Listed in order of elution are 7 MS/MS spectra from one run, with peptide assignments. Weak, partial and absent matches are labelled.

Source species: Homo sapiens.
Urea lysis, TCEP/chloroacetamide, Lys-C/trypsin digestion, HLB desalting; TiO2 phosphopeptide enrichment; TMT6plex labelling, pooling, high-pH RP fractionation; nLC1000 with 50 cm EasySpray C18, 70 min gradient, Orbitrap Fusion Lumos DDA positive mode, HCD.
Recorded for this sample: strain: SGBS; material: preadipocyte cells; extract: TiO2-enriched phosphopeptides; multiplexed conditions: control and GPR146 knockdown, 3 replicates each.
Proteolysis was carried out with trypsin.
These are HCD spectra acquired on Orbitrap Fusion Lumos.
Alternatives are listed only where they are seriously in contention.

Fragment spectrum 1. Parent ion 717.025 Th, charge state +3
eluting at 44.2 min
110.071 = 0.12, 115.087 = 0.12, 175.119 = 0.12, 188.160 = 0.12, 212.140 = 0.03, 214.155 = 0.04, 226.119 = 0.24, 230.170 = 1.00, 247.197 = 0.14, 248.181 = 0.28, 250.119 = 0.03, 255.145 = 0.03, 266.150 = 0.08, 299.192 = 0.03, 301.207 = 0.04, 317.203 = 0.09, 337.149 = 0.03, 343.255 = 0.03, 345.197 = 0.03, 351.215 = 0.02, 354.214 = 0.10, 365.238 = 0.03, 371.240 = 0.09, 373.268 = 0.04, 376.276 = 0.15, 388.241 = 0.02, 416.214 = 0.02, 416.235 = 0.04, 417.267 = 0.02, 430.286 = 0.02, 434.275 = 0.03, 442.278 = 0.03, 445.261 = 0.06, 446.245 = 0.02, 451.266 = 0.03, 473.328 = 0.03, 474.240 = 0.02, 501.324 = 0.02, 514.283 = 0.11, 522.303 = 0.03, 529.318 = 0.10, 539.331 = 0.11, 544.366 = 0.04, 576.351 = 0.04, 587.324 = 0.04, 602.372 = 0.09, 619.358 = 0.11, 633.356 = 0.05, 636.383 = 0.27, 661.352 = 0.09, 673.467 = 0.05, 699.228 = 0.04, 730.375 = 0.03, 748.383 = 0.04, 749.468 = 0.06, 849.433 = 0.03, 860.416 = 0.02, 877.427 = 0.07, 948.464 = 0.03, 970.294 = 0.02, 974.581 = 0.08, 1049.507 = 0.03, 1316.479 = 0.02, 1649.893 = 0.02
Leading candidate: [TMT6plex]-SQS[Phospho]FSEAEPQLPPAPVR (prob. 75%); [TMT6plex]-SQSFS[Phospho]EAEPQLPPAPVR (prob. 20%)
Source protein: Tensin-1 (TNS1, Q9HBL0)
Ions assigned, assuming the first:
- 175.119: y1
- 371.240: y3
- 442.278: y4
- 539.331: y5
- 636.383: y6
- 749.468: y7
- 974.581: y9
- 317.203: b1
- 445.261: b2
- 354.214: y3-NH3
- 522.303: y5-NH3
- 619.358: y6-NH3
- 514.283: b3-H3PO4
- 661.352: b4-H3PO4
- 748.383: b5-H3PO4
- 877.427: b6-H3PO4
- 948.464: b7-H3PO4
- 417.267: a2
- 266.150: internal PPA
- 230.170: cleaved tag

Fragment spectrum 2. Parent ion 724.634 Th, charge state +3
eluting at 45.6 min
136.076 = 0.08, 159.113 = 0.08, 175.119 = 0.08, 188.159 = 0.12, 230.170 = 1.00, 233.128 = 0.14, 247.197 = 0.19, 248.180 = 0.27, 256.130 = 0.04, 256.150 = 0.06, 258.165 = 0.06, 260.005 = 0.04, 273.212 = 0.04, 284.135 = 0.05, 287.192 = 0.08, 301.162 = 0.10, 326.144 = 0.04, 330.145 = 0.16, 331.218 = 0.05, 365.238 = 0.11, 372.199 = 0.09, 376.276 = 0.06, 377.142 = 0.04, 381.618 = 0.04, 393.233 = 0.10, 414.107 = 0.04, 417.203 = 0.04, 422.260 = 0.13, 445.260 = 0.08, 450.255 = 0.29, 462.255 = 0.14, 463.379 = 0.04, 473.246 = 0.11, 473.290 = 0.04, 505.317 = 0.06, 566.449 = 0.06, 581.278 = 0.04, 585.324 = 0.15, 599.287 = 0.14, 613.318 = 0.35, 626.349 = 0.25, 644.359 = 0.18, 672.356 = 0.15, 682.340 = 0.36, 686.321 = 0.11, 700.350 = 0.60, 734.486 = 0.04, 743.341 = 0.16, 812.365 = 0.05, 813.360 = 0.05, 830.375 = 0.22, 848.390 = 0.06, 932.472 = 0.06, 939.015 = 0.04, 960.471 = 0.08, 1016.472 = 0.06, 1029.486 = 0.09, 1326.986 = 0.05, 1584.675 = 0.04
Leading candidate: [TMT6plex]-GYYSPYS[Phospho]VSGSGSTAGS[Phospho]R (prob. 60%); [TMT6plex]-GYYSPYSVSGSGS[Phospho]TAGS[Phospho]R (prob. 15%); [TMT6plex]-GYYSPYSVSGS[Phospho]GSTAGS[Phospho]R (prob. 10%); [TMT6plex]-GYYSPYSVS[Phospho]GSGSTAGS[Phospho]R (prob. 5%)
Source protein: Plectin (PLEC, Q15149)
Ions assigned, assuming the first:
- 175.119: y1
- 287.192: b1
- 450.255: b2
- 613.318: b3
- 700.350: b4
- 960.471: b6
- 301.162: y3-H3PO4
- 372.199: y4-H3PO4
- 473.246: y5-H3PO4
- 848.390: y10-H3PO4
- 682.340: b4-H2O
- 1029.486: b7-H3PO4
- 422.260: a2
- 585.324: a3
- 672.356: a4
- 932.472: a6
- 136.076: Y immonium
- 230.170: cleaved tag

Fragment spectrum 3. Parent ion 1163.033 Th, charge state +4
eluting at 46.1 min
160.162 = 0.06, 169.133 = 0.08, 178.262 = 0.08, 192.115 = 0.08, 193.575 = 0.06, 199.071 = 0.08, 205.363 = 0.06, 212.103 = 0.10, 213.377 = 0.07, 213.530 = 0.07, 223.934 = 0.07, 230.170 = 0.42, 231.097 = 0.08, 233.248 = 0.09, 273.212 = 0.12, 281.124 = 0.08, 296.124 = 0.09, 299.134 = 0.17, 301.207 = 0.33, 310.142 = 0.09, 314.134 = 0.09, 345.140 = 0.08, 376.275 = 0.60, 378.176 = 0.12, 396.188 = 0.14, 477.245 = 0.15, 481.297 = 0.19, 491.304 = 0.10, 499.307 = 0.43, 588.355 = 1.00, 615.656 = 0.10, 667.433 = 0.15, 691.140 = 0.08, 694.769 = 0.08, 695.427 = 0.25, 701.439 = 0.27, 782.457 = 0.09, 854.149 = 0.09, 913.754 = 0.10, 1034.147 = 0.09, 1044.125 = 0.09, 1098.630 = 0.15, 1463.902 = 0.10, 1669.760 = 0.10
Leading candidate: [TMT6plex]-APTPVSASSEVS[Phospho]PESQEDSETPAEEDSGSEQPPNSVLPDK[TMT6plex] (prob. 20%); [TMT6plex]-APTPVSAS[Phospho]SEVSPESQEDSETPAEEDSGSEQPPNSVLPDK[TMT6plex] (prob. 10%); [TMT6plex]-APTPVSASSEVSPESQEDSET[Phospho]PAEEDSGSEQPPNSVLPDK[TMT6plex] (prob. 10%); [TMT6plex]-APTPVSASS[Phospho]EVSPESQEDSETPAEEDSGSEQPPNSVLPDK[TMT6plex] (prob. 5%)
Ions assigned, assuming the first:
- 376.275: y1
- 491.304: y2
- 588.355: y3
- 701.439: y4
- 1098.630: y8
- 301.207: b1
- 499.307: b3
- 695.427: b5
- 782.457: b6
- 481.297: b3-H2O
- 273.212: a1
- 667.433: a5
- 212.103: internal PN
- 231.097: internal ET
- 281.124: internal PNS-H2O
- 296.124: internal PES-H2O
- 299.134: internal PNS
- 314.134: internal PES
- 345.140: internal ESQ
- 396.188: internal PPNS
- 230.170: cleaved tag

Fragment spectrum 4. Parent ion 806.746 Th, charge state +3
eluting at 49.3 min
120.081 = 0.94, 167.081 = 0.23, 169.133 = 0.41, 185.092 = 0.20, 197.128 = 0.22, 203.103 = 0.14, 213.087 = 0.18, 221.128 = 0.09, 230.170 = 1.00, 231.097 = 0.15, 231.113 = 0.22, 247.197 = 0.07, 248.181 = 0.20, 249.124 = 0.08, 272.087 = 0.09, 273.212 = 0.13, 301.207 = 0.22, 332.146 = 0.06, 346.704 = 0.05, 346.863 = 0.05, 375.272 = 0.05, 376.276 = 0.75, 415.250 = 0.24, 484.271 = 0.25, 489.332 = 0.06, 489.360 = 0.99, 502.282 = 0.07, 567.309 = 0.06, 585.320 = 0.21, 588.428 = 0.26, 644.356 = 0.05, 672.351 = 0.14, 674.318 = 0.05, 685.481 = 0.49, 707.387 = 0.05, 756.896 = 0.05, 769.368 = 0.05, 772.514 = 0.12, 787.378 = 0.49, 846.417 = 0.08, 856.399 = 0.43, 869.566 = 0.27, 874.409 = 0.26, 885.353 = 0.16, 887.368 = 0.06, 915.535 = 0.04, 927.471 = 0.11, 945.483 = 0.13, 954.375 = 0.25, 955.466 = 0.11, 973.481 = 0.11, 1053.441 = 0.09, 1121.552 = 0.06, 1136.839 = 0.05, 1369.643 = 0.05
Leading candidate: [TMT6plex]-ANST[Phospho]SDSVFTETPSPVLK[TMT6plex] (prob. 50%); [TMT6plex]-ANSTS[Phospho]DSVFTETPSPVLK[TMT6plex] (prob. 30%); [TMT6plex]-ANS[Phospho]TSDSVFTETPSPVLK[TMT6plex] (prob. 20%)
Source protein: Cdc42 effector protein 3 (CDC42EP3, Q9UKI2)
Ions assigned, assuming the first:
- 376.276: y1
- 489.360: y2
- 588.428: y3
- 685.481: y4
- 772.514: y5
- 869.566: y6
- 301.207: b1
- 415.250: b2
- 502.282: b3
- 885.353: b6
- 484.271: b3-H2O
- 585.320: b4-H3PO4
- 672.351: b5-H3PO4
- 787.378: b6-H3PO4
- 874.409: b7-H3PO4
- 954.375: b7-H2O
- 973.481: b8-H3PO4
- 1053.441: b8-H2O
- 273.212: a1
- 167.081: internal PS-H2O
- 169.133: internal PV-CO
- 185.092: internal PS
- 197.128: internal PV
- 203.103: internal TE-CO
- 213.087: internal TE-H2O
- 221.128: internal FT-CO
- 231.097: internal TE
- 231.113: internal FT-H2O
- 249.124: internal FT
- 332.146: internal TET
- 120.081: F immonium
- 230.170: cleaved tag

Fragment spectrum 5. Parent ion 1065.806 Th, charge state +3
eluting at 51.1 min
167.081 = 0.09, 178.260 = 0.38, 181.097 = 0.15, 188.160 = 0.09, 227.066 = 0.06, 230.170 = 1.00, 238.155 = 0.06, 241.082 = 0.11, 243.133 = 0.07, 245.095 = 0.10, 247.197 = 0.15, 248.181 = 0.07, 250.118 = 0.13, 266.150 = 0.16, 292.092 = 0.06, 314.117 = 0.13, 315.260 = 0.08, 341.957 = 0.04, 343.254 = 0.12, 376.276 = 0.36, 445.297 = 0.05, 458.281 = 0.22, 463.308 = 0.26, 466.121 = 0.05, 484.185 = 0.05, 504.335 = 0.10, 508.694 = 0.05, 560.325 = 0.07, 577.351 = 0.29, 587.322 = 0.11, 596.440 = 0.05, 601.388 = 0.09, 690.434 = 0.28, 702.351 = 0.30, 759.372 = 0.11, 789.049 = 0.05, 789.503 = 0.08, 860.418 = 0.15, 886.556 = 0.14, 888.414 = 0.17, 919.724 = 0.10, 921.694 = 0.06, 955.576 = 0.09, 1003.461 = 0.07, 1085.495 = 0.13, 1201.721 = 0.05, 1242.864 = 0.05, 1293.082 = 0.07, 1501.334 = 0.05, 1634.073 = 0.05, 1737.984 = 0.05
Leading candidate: [TMT6plex]-IDEDGENT[Phospho]QIEDTEPM[Oxidation]S[Phospho]PVLNSK[TMT6plex] (prob. 75%); [TMT6plex]-IDEDGENTQIEDT[Phospho]EPM[Oxidation]S[Phospho]PVLNSK[TMT6plex] (prob. 20%)
Source protein: TP53-binding protein 1 (TP53BP1, Q12888)
Ions assigned, assuming the first:
- 376.276: y1
- 463.308: y2
- 577.351: y3
- 690.434: y4
- 789.503: y5
- 886.556: y6
- 343.254: b1
- 458.281: b2
- 587.322: b3
- 702.351: b4
- 759.372: b5
- 888.414: b6
- 445.297: y2-H2O
- 560.325: y3-NH3
- 955.576: y7-H3PO4
- 1085.495: b8-H3PO4
- 315.260: a1
- 860.418: a6
- 243.133: internal IE
- 245.095: internal PM[Oxidation]
- 230.170: cleaved tag

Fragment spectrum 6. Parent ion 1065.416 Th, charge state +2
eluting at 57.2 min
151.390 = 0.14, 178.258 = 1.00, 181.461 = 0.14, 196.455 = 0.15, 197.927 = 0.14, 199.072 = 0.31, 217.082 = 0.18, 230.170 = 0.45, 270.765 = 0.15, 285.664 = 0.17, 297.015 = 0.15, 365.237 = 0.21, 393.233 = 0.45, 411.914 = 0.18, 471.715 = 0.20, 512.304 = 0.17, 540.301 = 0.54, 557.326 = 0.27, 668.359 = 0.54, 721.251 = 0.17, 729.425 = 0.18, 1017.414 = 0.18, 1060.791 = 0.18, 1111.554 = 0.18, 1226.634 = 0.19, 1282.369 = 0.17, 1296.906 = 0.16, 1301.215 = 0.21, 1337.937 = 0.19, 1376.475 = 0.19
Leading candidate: [TMT6plex]-YFQISQDEDES[Phospho]ESED (prob. 45%); [TMT6plex]-YFQISQDEDESES[Phospho]ED (prob. 40%)
Source protein: Ribosomal protein eL22-like (RPL22L1, Q6P5R6)
Ions assigned, assuming the first:
- 393.233: b1
- 540.301: b2
- 668.359: b3
- 1111.554: b7
- 365.237: a1
- 512.304: a2
- 230.170: cleaved tag

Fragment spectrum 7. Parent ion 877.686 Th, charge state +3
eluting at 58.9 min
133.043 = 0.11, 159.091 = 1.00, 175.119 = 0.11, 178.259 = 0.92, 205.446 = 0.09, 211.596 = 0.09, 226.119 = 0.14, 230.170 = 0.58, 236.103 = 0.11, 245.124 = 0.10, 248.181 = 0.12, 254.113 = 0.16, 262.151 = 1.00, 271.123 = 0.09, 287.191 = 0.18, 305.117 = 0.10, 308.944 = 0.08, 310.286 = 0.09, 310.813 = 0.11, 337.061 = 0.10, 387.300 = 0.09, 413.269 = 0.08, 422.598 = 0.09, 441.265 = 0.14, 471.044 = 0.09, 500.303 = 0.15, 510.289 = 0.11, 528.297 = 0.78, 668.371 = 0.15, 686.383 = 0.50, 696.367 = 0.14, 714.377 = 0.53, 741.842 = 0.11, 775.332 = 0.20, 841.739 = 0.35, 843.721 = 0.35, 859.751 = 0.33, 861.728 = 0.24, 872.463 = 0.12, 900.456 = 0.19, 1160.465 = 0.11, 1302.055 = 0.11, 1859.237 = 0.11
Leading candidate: [TMT6plex]-GPGSWWTS[Phospho]TESLC[Carbamidomethyl]SNAS[Phospho]GDSR (prob. 15%); [TMT6plex]-GPGSWWTSTES[Phospho]LC[Carbamidomethyl]SNAS[Phospho]GDSR (prob. 15%); [TMT6plex]-GPGSWWT[Phospho]STESLC[Carbamidomethyl]SNAS[Phospho]GDSR (prob. 10%); [TMT6plex]-GPGSWWTS[Phospho]TESLC[Carbamidomethyl]S[Phospho]NASGDSR (prob. 10%)
Ions assigned, assuming the first:
- 175.119: y1
- 262.151: y2
- 287.191: b1
- 441.265: b3
- 528.297: b4
- 714.377: b5
- 900.456: b6
- 245.124: y2-NH3
- 775.332: y8-H3PO4
- 510.289: b4-H2O
- 696.367: b5-H2O
- 413.269: a3
- 500.303: a4
- 686.383: a5
- 872.463: a6
- 133.043: C(cam) immonium
- 159.091: W immonium
- 230.170: cleaved tag